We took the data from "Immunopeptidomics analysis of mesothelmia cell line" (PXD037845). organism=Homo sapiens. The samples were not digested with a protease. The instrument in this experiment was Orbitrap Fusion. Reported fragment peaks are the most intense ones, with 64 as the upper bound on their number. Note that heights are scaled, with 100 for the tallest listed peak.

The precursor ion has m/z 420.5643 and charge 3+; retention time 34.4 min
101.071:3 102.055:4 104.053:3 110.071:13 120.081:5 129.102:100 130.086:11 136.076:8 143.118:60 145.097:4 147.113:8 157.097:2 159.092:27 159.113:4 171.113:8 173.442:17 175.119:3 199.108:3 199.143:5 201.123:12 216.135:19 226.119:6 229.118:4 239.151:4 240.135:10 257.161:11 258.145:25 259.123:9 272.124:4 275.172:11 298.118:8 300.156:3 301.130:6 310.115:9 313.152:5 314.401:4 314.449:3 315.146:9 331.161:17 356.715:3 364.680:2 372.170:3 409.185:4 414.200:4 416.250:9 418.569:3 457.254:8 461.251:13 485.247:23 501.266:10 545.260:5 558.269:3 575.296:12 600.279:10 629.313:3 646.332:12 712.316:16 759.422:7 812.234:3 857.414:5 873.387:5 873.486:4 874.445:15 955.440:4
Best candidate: AVSKDIANWQK
Estimated confidence: 0.99
Runners-up: none in contention
PTMs: none | Molecular formula: C56H90N16O17 | Monoisotopic mass: 1258.6670 Da | Bond coverage: 9 of 10 | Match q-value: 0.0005 | Protein match: Pre-mRNA-processing factor 6 (PRPF6, O94906) | Protein's organism: Homo sapiens | Residues the ladder does not order: A1-V2
Fragment assignments: 147.113: y1, 275.172: y2, 461.251: y3, 575.296: y4, 646.332: y5, 759.422: y6, 874.445: y7, 171.113: b2, 258.145: b3, 501.266: b5, 129.102: y1-H2O, 130.086: y1-NH3, 257.161: y2-H2O, 558.269: y4-NH3, 857.414: y7-NH3, 240.135: b3-H2O, 143.118: a2, 300.156: DIA internal, 313.152: SKD-H2O internal, 331.161: SKD internal, 372.170: ANW internal, 414.200: DIAN internal, 101.071: imm Q, 159.092: imm W